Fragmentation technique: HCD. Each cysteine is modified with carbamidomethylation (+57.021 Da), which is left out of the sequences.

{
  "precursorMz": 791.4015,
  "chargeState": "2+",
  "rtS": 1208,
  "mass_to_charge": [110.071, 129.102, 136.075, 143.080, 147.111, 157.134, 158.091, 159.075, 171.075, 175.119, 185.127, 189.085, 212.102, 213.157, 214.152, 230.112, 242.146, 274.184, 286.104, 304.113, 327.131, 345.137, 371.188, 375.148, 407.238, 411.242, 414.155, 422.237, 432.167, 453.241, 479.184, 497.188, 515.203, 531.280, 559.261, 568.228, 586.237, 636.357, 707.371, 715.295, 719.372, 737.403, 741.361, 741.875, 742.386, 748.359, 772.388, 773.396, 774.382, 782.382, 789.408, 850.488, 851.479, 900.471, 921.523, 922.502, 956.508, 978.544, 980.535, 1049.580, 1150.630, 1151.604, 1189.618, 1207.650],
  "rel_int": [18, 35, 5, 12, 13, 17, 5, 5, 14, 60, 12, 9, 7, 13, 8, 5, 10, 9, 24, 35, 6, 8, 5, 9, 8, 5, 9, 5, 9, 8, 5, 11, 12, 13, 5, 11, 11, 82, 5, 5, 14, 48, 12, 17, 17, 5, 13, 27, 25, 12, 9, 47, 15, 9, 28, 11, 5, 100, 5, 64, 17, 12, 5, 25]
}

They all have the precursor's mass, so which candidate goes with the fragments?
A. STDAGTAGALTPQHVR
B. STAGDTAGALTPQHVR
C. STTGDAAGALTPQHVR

The answer is STDAGTAGALTPQHVR, option A. Matched b and y ion counts: 15 for A, 12 for B and 10 for C.

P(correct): 0.99
What each peak is: 175.119 = y1 | 274.184 = y2 | 411.242 = y3 | 636.357 = y5 | 737.403 = y6 | 850.488 = y7 | 921.523 = y8 | 978.544 = y9 | 1049.580 = y10 | 1150.630 = y11 | 1207.650 = y12 | 189.085 = b2 | 304.113 = b3 | 375.148 = b4 | 432.167 = b5 | 158.091 = y1-NH3 | 171.075 = b2-H2O | 286.104 = b3-H2O | 414.155 = b5-H2O | 515.203 = b6-H2O | 586.237 = b7-H2O | 157.134 = int AL-CO | 159.075 = int GT | 185.127 = int AL | 212.102 = int AGT-H2O | 230.112 = int AGT | 345.137 = int TDAG | 110.071 = imm H